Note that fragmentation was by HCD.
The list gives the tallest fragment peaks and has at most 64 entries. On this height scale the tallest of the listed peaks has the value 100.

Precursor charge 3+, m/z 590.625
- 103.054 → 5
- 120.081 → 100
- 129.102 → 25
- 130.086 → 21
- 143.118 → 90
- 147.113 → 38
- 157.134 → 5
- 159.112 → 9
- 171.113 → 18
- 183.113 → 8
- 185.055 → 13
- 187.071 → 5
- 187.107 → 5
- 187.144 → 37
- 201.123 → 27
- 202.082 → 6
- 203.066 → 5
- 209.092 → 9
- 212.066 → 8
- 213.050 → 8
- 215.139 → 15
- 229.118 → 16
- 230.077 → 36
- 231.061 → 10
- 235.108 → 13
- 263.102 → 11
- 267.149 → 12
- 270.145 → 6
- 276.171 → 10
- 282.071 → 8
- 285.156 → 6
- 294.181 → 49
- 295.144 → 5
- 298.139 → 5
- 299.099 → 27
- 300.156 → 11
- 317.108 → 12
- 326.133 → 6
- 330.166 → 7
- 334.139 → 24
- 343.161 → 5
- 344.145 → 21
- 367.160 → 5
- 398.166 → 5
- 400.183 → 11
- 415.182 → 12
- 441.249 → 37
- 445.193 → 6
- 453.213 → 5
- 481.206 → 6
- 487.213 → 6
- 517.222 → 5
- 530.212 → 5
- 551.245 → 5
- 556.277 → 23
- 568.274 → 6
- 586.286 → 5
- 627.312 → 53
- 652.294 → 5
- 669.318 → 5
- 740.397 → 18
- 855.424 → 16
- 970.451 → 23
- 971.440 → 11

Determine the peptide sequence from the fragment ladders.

At charge 3+, a precursor m/z of 590.625 gives a neutral mass of 1768.853 Da.

y series read C-terminus first; origin at water plus a proton (19.018):
y1 147.113: +128.095 = K
y2 294.181: +147.068 = F
y3 441.249: +147.068 = F
y4 556.277: +115.028 = D
y5 627.312: +71.035 = A
y6 740.397: +113.085 = L/I
y7 855.424: +115.027 = D
y8 970.451: +115.027 = D
Spacing between the final y ion and MH+: 799.41 = residues left unassigned

b series, read from the N-terminus, starting from a proton (1.007):
b2 171.113: +170.106 = tentatively A + V, or G + L/I, order unknown
b3 285.156: +114.043 = N
b4 400.183: +115.027 = D
b5 487.213: +87.030 = S
b6 586.286: +99.073 = V

Joining the ladders at b 586.286 and y 970.451: 214.13 = tentatively L/I + T, order unknown

These steps get as far as <gap 170.106>NDSV<gap 214.13>DDLADFFK, leaving the gaps open. Mass does not tell L from I, so L stands for either.

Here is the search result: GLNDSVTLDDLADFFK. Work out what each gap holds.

170.106: GL, 170.106 by calculation
214.13: TL, 214.132 by calculation
Calculated mass 1768.852 Da; observed 1768.853 Da.

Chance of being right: 0.99
Explained peaks:
m/z 120.081: immonium F
m/z 129.102: y1-18
m/z 130.086: y1-17
m/z 143.118: a2
m/z 147.113: y1
m/z 159.112: int. SV-28
m/z 171.113: b2
m/z 183.113: int. VT-18
m/z 185.055: int. DS-18
m/z 187.071: int. AD
m/z 187.107: int. SV
m/z 187.144: int. TL-28
m/z 201.123: int. VT
m/z 202.082: int. ND-28
m/z 203.066: int. DS
m/z 215.139: int. TL
m/z 229.118: int. LD
m/z 230.077: int. ND
m/z 231.061: int. DD
m/z 235.108: int. DF-28
m/z 263.102: int. DF
m/z 267.149: int. FF-28
m/z 276.171: y2-18
m/z 285.156: b3
m/z 294.181: y2
m/z 295.144: int. FF
m/z 299.099: int. NDS-18
m/z 300.156: int. DLA
m/z 317.108: int. NDS
m/z 330.166: int. TLD
m/z 334.139: int. ADF
m/z 343.161: int. LND
m/z 344.145: int. LDD
m/z 400.183: b4
m/z 415.182: int. DDLA
m/z 441.249: y3
m/z 445.193: int. TLDD
m/z 481.206: int. ADFF
m/z 487.213: b5
m/z 556.277: y4
m/z 568.274: b6-18
m/z 586.286: b6
m/z 627.312: y5
m/z 669.318: b7-18
m/z 740.397: y6
m/z 855.424: y7
m/z 970.451: y8